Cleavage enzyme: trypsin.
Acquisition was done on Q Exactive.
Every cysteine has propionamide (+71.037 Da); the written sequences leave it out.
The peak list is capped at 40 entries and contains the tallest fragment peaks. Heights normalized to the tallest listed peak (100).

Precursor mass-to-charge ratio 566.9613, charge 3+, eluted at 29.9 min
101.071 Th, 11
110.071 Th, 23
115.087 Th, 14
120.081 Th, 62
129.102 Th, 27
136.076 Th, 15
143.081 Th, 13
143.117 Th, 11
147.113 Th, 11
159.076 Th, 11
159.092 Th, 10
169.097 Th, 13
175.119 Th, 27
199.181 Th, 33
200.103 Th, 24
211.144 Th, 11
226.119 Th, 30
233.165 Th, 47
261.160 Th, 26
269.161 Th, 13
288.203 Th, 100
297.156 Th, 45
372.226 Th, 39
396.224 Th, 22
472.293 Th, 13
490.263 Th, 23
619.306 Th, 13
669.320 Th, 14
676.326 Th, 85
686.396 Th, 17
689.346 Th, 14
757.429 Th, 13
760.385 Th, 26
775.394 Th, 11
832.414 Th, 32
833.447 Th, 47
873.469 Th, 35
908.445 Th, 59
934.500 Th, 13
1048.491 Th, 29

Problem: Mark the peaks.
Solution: 288.203 = y2 | 676.326 = y6 | 297.156 = internal PAGA | 832.414 = y8 | 226.119 = internal PAG | 1048.491 = y10 | 175.119 = y1 | 200.103 = internal AGA | 490.263 = y4 | 396.224 = internal PAGAV | 115.087 = a2 | 143.081 = b2 | 619.306 = y5 | 775.394 = y7

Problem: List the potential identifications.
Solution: AAIPAGAVSEGVGESDIR
Match confidence: firm

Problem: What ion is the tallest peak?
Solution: Ion: y2. m/z: 288.203. Corresponds to the last 2 residues (IR), charge 1+.

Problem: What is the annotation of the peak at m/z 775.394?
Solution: The signal at m/z 775.394 corresponds to y7, namely the last 7 residues (VGESDIR), charge 1+.